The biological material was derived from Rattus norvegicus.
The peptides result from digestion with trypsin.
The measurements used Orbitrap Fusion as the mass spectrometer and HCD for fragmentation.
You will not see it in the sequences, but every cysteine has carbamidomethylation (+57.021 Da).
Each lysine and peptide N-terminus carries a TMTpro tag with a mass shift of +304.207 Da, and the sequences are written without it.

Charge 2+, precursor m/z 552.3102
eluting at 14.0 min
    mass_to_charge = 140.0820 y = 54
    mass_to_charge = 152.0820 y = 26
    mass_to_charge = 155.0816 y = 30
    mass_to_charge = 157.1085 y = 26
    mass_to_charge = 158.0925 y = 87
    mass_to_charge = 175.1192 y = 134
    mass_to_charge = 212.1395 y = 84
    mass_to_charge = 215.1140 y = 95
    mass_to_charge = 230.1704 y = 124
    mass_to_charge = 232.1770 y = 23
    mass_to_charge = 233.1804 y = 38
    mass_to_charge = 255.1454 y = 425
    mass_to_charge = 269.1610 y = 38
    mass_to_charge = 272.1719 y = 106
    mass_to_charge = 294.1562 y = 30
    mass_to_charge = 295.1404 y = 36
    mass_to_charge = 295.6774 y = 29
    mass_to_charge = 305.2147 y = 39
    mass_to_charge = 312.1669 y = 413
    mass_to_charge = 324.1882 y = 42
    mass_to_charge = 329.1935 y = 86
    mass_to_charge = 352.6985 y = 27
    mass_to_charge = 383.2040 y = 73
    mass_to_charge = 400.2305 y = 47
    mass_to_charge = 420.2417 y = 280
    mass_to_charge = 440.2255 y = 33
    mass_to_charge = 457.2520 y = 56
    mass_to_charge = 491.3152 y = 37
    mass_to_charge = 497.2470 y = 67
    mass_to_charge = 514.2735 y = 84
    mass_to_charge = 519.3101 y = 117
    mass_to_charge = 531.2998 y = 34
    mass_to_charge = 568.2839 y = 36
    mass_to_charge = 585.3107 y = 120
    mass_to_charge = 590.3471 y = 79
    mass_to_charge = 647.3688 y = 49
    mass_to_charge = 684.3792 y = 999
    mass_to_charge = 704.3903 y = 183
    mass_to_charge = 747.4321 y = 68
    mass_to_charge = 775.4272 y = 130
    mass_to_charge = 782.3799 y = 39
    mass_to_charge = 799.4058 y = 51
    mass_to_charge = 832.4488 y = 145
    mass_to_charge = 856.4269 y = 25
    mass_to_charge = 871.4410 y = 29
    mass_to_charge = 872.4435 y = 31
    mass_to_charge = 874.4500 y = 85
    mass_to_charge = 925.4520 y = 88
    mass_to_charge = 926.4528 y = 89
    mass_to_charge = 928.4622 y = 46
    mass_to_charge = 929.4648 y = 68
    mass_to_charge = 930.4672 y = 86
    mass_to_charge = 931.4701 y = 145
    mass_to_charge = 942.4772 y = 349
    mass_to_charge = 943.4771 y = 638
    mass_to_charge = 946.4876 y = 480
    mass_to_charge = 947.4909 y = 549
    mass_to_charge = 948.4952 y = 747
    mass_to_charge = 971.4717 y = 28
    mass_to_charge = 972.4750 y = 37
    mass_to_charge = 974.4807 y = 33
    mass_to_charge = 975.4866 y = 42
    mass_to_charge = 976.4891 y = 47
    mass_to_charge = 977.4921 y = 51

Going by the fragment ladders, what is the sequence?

The neutral mass calculated from the precursor m/z 552.3102 and charge 2+ is 1102.606 Da.

With water plus a proton (19.018) as the starting point, the y ladder from the C-terminus reads:
y1 175.1192: +156.1014 = R
y2 272.1719: +97.0527 = P
y3 329.1935: +57.0216 = G
y4 400.2305: +71.0370 = A
y5 457.2520: +57.0215 = G
y6 514.2735: +57.0215 = G
y7 585.3107: +71.0372 = A
y8 684.3792: +99.0685 = V
MH+ exceeds the last y ion by 419.23, corresponding to D with the terminal +304.21

b fragments, read from the N-terminus, starting with one proton (1.007):
b1 420.2417: +419.2344 = D with the terminal +304.21
b2 519.3101: +99.0684 = V
b3 590.3471: +71.0370 = A
b4 647.3688: +57.0217 = G
b5 704.3903: +57.0215 = G
b6 775.4272: +71.0369 = A
b7 832.4488: +57.0216 = G
What remains between the final b ion and the whole peptide (MH+, less water)? 253.15 = a gap that could be P + R

With a calculated mass of 1102.606 Da, DVAGGAGPR is the matched peptide.

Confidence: 99%
Annotated peaks: y1+ 175.1192, y2+ 272.1719, y3+ 329.1935, y4+ 400.2305, y5+ 457.2520, y6+ 514.2735, y7+ 585.3107, y8+ 684.3792, b1+ 420.2417, b2+ 519.3101, b3+ 590.3471, b4+ 647.3688, b5+ 704.3903, b6+ 775.4272, b7+ 832.4488, y1-H2O+ 157.1085, y1-NH3+ 158.0925, y2-NH3+ 255.1454, y3-NH3+ 312.1669, y4-NH3+ 383.2040, y5-NH3+ 440.2255, y6-NH3+ 497.2470, y7-NH3+ 568.2839, a2+ 491.3152, a6+ 747.4321, int. GP 155.0816, intact tag 305.2147